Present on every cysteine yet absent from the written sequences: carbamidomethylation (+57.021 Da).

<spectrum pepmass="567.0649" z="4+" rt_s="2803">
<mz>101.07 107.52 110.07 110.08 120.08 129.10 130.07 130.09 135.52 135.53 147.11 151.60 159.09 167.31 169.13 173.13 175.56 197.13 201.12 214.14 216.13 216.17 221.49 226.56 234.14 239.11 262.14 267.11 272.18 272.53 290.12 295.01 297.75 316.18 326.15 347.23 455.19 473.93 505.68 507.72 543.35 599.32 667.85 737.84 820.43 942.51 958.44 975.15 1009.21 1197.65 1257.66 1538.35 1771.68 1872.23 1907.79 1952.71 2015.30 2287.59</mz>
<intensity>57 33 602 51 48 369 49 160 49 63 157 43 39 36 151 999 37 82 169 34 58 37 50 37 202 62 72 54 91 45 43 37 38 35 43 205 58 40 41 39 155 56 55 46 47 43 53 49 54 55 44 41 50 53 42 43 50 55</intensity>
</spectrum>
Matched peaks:
101.07	immonium Q
110.07	immonium H
120.08	immonium F
129.10	y_1-H2O+
130.09	y_1-NH3+
147.11	y_1+
169.13	internal PV-CO
173.13	a_2+
197.13	internal PV
201.12	b_2+
216.13	y_2-H2O+
234.14	y_2+
239.11	internal TH
267.11	internal HE
272.18	y_5++
326.15	internal STH
347.23	y_3+
455.19	internal STHE
543.35	y_5+
Top hit: TVSTHEVFLQRLSSHPVLSK, probability 90%
Molecular formula: C101H165N29O30
Calculated mass: 2264.2277 Da
Precursor error: +1.2 ppm
Matched intensity: 68%
Bond coverage: 5 of 19
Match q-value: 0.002
Source protein: Sorting nexin-5 (Snx5, Q9D8U8)
Residues: 139-158
Species: Mus musculus
Observed mass: 2264.230 Da
Order taken from the database: T1-V2, S3-H15, P16-V17

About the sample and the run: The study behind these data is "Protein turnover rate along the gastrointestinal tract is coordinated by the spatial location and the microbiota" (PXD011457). The sample comes from Mus musculus. The sample: fraction: SAX fraction pH 3. Peptides were produced with trypsin as the protease. Dissociation method: HCD.